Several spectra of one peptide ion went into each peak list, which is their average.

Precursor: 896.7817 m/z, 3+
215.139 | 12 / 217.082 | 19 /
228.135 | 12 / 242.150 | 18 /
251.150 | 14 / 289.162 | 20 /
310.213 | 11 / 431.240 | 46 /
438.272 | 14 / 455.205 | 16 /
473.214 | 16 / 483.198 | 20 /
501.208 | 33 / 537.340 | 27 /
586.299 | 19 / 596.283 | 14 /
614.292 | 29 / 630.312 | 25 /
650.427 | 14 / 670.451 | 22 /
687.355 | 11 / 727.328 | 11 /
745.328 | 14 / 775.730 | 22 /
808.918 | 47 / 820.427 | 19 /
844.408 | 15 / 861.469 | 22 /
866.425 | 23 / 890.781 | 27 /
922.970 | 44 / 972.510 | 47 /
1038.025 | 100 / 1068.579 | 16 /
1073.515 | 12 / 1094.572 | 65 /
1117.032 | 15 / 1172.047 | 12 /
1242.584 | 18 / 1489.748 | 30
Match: ESFHLMVLDLMLPGEDGLSIC(+57.02)RR
Confidence: fairly confident, 90%
Modifications: carbamidomethylation on C21
Bond coverage: 10 of 22
From protein: DNA-binding dual transcriptional regulator OmpR (ompR, P0AA16)
Position in protein: 47-69
Interpreted peaks: 1038.025 [y_18(2+)]; 1094.572 [y_19(2+)]; 972.510 [y_17(2+)]; 808.918 [y_14(2+)]; 431.240 [y_7(2+)]; 922.970 [y_16(2+)]; 501.208 [b_4]; 614.292 [b_5]; 890.781 [parent-18(3+)]; 630.312 [y_11(2+)]; 866.425 [y_15(2+)]; 775.730 [y_20(3+)]; 861.469 [y_7]; 483.198 [b_4-18]; 586.299 [a_5]; 217.082 [b_2]; 1242.584 [y_11-17]; 473.214 [a_4]; 844.408 [b_7]; 596.283 [b_5-18]; 251.150 [internal HL]; 745.328 [b_6]; 727.328 [b_6-18]

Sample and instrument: Source species: Escherichia coli. Fragmentation mode: HCD.